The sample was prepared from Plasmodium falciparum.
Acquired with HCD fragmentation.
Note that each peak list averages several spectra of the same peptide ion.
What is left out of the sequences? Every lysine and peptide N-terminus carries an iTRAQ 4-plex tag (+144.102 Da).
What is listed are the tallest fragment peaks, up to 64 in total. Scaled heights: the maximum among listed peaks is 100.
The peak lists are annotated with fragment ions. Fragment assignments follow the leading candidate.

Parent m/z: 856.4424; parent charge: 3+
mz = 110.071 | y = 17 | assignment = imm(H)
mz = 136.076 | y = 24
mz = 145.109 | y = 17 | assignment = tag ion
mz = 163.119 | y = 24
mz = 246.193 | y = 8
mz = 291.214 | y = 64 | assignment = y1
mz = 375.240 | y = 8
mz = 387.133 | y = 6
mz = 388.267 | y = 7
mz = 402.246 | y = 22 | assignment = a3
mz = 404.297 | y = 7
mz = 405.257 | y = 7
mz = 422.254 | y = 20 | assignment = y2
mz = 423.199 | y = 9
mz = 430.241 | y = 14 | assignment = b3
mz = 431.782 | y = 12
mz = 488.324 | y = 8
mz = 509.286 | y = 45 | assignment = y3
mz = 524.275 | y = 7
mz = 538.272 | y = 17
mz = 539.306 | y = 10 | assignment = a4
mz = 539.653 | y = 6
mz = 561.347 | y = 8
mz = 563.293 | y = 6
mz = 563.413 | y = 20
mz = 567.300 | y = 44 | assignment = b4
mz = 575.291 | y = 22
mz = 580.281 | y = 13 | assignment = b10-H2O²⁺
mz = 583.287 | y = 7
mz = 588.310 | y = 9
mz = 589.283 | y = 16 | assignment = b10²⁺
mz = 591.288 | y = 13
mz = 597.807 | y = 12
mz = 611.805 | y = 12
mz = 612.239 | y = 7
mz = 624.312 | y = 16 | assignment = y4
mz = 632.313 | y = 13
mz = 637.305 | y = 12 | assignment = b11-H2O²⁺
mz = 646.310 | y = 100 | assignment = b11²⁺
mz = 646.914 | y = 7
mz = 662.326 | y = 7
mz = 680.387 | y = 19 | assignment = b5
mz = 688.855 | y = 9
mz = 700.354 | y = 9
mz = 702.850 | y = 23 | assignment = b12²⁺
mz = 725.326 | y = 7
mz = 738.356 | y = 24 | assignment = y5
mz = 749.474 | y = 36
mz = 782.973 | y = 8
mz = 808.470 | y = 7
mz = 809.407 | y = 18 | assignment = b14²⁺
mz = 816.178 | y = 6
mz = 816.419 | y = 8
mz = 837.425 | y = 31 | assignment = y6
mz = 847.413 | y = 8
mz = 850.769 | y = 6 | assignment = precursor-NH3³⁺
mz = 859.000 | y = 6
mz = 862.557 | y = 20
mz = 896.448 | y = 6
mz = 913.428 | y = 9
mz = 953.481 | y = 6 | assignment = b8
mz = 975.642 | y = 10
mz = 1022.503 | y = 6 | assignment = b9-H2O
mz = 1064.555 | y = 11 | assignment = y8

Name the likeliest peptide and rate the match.
DGLHISEGSHNLVNIVNDSMK
Probability: 99%

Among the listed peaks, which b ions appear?
b3, b4, b5, b8, b10, b11, b12 and b14.

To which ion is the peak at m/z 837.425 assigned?
For m/z 837.425, the assignment is y6: the last 6 residues (VNDSMK), charge 1+.

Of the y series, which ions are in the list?
y1, y2, y3, y4, y5, y6 and y8.